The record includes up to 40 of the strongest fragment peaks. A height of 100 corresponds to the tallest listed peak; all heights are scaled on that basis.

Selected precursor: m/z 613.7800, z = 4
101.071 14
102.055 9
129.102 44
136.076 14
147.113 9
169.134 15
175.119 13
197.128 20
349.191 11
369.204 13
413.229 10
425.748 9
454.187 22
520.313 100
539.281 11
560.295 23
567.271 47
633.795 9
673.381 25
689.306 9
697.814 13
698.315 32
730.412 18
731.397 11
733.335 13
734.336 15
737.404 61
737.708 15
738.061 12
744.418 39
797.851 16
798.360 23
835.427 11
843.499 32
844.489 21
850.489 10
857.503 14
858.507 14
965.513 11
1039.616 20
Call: AMHNLPSNNDDDYDLPYKMAK
ID confidence: probable
PTMs: none | Monoisotopic mass: 2451.0835 Da | Error: +3.0 ppm | Matched intensity: 32% | Backbone bonds with an ion: 7 of 20 | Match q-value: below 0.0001 | Protein match: Amidohydrolase 3 (Celly_0273, F0RH70) | Precursor neutral mass: 2451.091 Da
Peak annotations:
y1-H2O	129.102
Imm-Y	136.076
y1	147.113
y3	349.191
y6^2+	369.204
y7^2+	425.748
b4	454.187
b5	567.271
b7-NH3	734.336
y6	737.404
y7	850.489
y8	965.513
Looks chimeric with: KYGKNENDSGTAEAQIALFTHR (4+, m/z 613.31): y1 175.119, y3 413.229, y4 560.295, y5 673.381, y6 744.418, y7 857.503

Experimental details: Species in the dataset: Cellulophaga lytica and Pseudosulfitobacter pseudonitzschiae. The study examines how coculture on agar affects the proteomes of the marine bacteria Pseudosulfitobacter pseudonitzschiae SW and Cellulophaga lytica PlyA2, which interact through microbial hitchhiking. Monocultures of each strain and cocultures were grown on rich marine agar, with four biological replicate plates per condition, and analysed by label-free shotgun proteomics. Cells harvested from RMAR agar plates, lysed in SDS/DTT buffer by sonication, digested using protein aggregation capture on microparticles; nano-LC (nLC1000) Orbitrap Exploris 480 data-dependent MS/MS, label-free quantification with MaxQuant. The sample: material: cells from agar colonies; medium: RMAR agar (1.2% agar). Proteins were cut into peptides with trypsin. Spectra from Orbitrap Exploris 480, fragmentation method HCD.